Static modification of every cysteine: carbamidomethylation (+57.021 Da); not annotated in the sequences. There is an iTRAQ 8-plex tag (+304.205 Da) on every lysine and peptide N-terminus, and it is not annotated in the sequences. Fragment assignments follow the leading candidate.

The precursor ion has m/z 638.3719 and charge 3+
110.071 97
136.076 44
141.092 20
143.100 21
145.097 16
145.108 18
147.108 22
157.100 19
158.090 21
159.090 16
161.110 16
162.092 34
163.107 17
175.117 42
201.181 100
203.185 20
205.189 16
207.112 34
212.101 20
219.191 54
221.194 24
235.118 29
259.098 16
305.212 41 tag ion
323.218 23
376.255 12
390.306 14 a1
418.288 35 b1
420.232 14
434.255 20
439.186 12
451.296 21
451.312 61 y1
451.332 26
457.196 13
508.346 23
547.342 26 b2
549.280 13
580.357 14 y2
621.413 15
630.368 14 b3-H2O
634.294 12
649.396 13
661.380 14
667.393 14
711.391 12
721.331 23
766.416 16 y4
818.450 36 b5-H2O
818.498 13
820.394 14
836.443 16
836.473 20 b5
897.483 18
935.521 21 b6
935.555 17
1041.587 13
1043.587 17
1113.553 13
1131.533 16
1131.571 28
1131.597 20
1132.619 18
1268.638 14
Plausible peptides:
* IETSTVLVEGEK, fairly confident
Modifications: only the fixed ones | Error: -2.1 ppm | Explained intensity: 20% | Bonds covered: 7 of 11 | Species: Arachis hypogaea | Neutral mass: 1912.094 Da | Order not shown by the fragments: T3-T5, L7-V8, E9-G10

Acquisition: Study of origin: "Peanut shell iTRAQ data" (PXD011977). The sample was sourced from Arachis hypogaea. Experimental condition: run type: fraction series; material: shell; extract: high-pH reversed-phase peptide fraction; itraq channels: mixed treatment conditions. Digestion: trypsin. Spectra from TripleTOF 5600.